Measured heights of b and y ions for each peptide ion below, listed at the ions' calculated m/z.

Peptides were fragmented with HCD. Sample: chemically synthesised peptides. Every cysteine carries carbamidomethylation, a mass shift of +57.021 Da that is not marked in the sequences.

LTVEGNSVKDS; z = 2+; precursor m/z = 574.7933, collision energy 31
(106.050;0.13) (y1);
(215.139;0.78) (b2);
(221.077;0.16) (y2);
(349.172;0.57) (y3);
(418.193;0.02) (y8++);
(443.250;0.09) (b4);
(448.240;0.11) (y4);
(467.727;0.18) (y9++);
(518.251;0.09) (y10++);
(522.272;0.06) (b10++);
(535.272;0.15) (y5);
(649.315;0.11) (y6);
(701.346;0.03) (b7);
(706.337;0.78) (y7);
(835.379;0.89) (y8);
(934.448;1.00) (y9);
(1035.495;0.38) (y10)

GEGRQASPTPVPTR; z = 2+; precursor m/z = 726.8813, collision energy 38
(175.119;0.46) (y1);
(187.071;0.13) (b2);
(244.093;0.03) (b3);
(276.167;0.03) (y2);
(373.219;0.40) (y3);
(392.191;0.04) (b8++);
(400.194;0.30) (b4);
(442.715;0.05) (b9++);
(472.288;0.02) (y4);
(491.241;0.04) (b10++);
(528.253;0.05) (b5);
(569.341;0.28) (y5);
(599.290;0.05) (b6);
(605.339;0.03) (y11++);
(633.849;1.00) (y12++);
(670.388;0.05) (y6);
(686.322;0.13) (b7);
(698.371;0.04) (y13++);
(767.441;0.50) (y7);
(783.374;0.02) (b8);
(854.473;0.35) (y8);
(884.422;0.23) (b9);
(925.510;0.31) (y9);
(981.475;0.03) (b10);
(1053.569;0.54) (y10);
(1080.543;0.30) (b11);
(1278.644;0.04) (b13)

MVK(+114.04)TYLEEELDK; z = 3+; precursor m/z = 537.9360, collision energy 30
(147.113;0.23) (y1);
(231.116;0.22) (b2);
(262.140;0.28) (y2);
(369.186;0.04) (b5++);
(375.224;0.21) (y3);
(425.728;0.02) (b6++);
(438.221;0.06) (y7++);
(473.254;0.07) (b3);
(504.266;0.20) (y4);
(574.302;0.05) (b4);
(633.309;0.53) (y5);
(691.346;0.27) (y10++);
(737.365;0.21) (b5);
(740.880;0.10) (y11++);
(762.352;1.00) (y6);
(850.449;0.10) (b6);
(875.436;0.37) (y7);
(979.492;0.03) (b7);
(1038.499;0.13) (y8);
(1139.547;0.10) (y9)

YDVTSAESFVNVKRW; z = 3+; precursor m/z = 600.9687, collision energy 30
(205.097;0.13) (y1);
(279.098;1.00) (b2);
(351.706;0.02) (y5++);
(361.198;0.15) (y2);
(378.166;0.13) (b3);
(401.240;0.03) (y6++);
(474.774;0.04) (y7++);
(479.214;0.06) (b4);
(489.293;0.14) (y3);
(518.290;0.17) (y8++);
(582.812;0.19) (y9++);
(588.362;0.08) (y4);
(618.330;0.30) (y10++);
(661.846;0.67) (y11++);
(702.405;0.30) (y5);
(712.370;0.95) (y12++);
(761.904;0.42) (y13++);
(801.473;0.21) (y6);
(819.418;0.28) (y14++);
(948.541;0.12) (y7);
(1035.573;0.21) (y8);
(1164.616;0.10) (y9);
(1235.653;0.05) (y10);
(1322.685;0.06) (y11);
(1423.733;0.02) (y12)

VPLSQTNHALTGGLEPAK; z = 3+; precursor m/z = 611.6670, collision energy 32
(147.113;0.17) (y1);
(197.128;0.26) (b2);
(218.150;0.07) (y2);
(310.213;0.04) (b3);
(315.203;0.94) (y3);
(386.714;0.01) (y8++);
(397.245;0.02) (b4);
(439.230;0.27) (b8++);
(444.245;0.08) (y4);
(474.749;0.23) (b9++);
(525.303;0.01) (b5);
(531.291;0.06) (b10++);
(547.304;0.08) (y11++);
(557.329;0.02) (y5);
(581.814;0.02) (b11++);
(604.325;0.04) (y12++);
(610.325;0.01) (b12++);
(614.351;0.08) (y6);
(638.836;0.06) (b13++);
(654.849;0.10) (y13++);
(671.372;0.27) (y7);
(695.378;0.02) (b14++);
(718.878;0.07) (y14++);
(740.394;0.08) (b7);
(759.899;0.03) (b15++);
(762.394;1.00) (y15++);
(772.420;0.52) (y8);
(818.936;0.68) (y16++);
(867.463;0.45) (y17++);
(877.453;0.02) (b8);
(885.504;0.41) (y9);
(948.490;0.03) (b9);
(956.541;0.20) (y10);
(1061.574;0.02) (b10);
(1093.600;0.06) (y11);
(1207.643;0.02) (y12);
(1308.691;0.03) (y13)

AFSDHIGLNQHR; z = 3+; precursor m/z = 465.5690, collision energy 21
(175.119;0.02) (y1);
(219.113;0.13) (b2);
(277.643;0.02) (y4++);
(312.178;0.02) (y2);
(362.696;0.01) (y6++);
(419.238;0.02) (y7++);
(440.236;0.02) (y3);
(487.768;0.08) (y8++);
(545.281;0.05) (y9++);
(554.279;0.03) (y4);
(588.797;1.00) (y10++);
(662.331;0.17) (y11++);
(724.385;0.05) (y6);
(837.469;0.01) (y7)

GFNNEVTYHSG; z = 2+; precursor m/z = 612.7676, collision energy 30
(163.071;0.07) (y2);
(205.097;0.35) (b2);
(300.130;0.80) (y3);
(319.140;0.10) (b3);
(433.183;0.06) (b4);
(453.701;0.01) (y8++);
(463.194;0.36) (y4);
(510.723;0.04) (y9++);
(562.226;0.15) (b5);
(564.241;1.00) (y5);
(575.252;0.02) (b10++);
(584.257;0.03) (y10++);
(661.294;0.04) (b6);
(663.310;0.75) (y6);
(792.352;0.28) (y7);
(906.395;0.22) (y8);
(1020.438;0.25) (y9)